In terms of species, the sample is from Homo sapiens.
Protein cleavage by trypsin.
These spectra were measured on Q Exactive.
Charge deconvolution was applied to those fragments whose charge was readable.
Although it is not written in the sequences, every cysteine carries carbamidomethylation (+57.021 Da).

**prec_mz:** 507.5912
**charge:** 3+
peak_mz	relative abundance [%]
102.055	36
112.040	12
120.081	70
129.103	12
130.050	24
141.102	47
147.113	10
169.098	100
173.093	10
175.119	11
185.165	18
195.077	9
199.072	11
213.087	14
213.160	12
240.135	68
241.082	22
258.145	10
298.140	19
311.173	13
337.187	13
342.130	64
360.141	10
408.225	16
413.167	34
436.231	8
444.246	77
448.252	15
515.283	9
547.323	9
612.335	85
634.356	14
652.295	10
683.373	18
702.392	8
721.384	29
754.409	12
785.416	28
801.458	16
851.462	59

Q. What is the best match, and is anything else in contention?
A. [Acetyl]-SETAPAAPAAPAPAEK
Posterior probability: 0.99

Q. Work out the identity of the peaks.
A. a1 = 102.055; y1-H2O = 129.103; b1 = 130.050; int(AP-CO) = 141.102; y1 = 147.113; int(AP) = 169.098; int(TA) = 173.093; int(APA) = 240.135; b2-H2O = 241.082; y5++ = 258.145; int(PAE) = 298.140; int(APAA) = 311.173; int(PAAP) = 337.187; b3-H2O = 342.130; b3 = 360.141; int(PAAPA) = 408.225; b4-H2O = 413.167; y4 = 444.246; y5 = 515.283; y6 = 612.335; b7-H2O = 652.295; y7 = 683.373; y8 = 754.409; y9 = 851.462